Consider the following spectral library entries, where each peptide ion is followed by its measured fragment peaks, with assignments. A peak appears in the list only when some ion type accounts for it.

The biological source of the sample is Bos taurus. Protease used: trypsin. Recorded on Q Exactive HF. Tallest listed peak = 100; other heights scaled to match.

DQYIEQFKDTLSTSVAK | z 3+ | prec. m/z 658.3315
136.076 27 imm Y
147.113 31 y1
218.150 25 y2
226.082 18 b2-H2O
227.066 31 b2-NH3
244.093 100 b2
371.193 10 int(IEQ)
404.248 9 y4
407.155 20 b3
505.299 11 y5
592.330 31 y6
653.850 10 y12-H2O++
654.348 18 y12-NH3++
705.419 11 y7
718.373 25 y13-H2O++
727.378 38 y13++
783.920 42 y14++
806.459 11 y8
865.448 75 y15++
921.485 36 y9
1196.650 17 y11
Confidence in the match: 99%